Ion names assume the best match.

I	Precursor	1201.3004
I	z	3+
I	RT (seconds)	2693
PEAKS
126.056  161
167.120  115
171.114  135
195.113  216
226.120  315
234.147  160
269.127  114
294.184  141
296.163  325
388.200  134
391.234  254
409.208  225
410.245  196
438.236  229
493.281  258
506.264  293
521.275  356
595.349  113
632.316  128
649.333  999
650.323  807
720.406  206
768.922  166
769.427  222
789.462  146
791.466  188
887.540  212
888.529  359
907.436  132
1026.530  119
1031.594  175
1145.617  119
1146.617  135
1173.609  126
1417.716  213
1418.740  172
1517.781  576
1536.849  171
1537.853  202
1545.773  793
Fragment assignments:
mz,ion
234.147,y2
438.236,y4
649.333,y6
1031.594,y10
1146.617,y11
720.406,y14^2
1536.849,y15
768.922,y15^2
171.114,b2
907.436,b9
1417.716,b15
1545.773,b16
1418.740,b29-H2O^2
1517.781,a16
269.127,internal-PNG
294.184,internal-PPV
296.163,internal-PPT
391.234,internal-PPPV
409.208,internal-PPVN[+0.9840]
410.245,internal-LAQP
506.264,internal-PPPVN[+0.9840]
521.275,internal-PPTPQ
595.349,internal-PVN[+0.9840]GIL
769.427,y15^2 isotope
1537.853,y15 isotope
Rank 1: LGSDFGSSRPAASLAQPPTPQPPPVN[+0.9840]GILVPNGFSK 85%
Chemical formula: C162H253N43O50
Intensity explained: 66%
Bond coverage: 11 of 35
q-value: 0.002
Source protein: Interferon regulatory factor 2-binding protein 2 (IRF2BP2, Q7Z5L9)
Location: 129-164
Organism: Homo sapiens
Neutral mass: 3600.879 Da

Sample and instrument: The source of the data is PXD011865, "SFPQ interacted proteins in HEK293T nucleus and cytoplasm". Species: Homo sapiens. The sample: strain: HEK293T; material: cytoplasmic fraction; extract: anti-SFPQ immunoprecipitation. Protein cleavage by trypsin. Precursors were fragmented using HCD; instrument: LTQ Orbitrap Elite.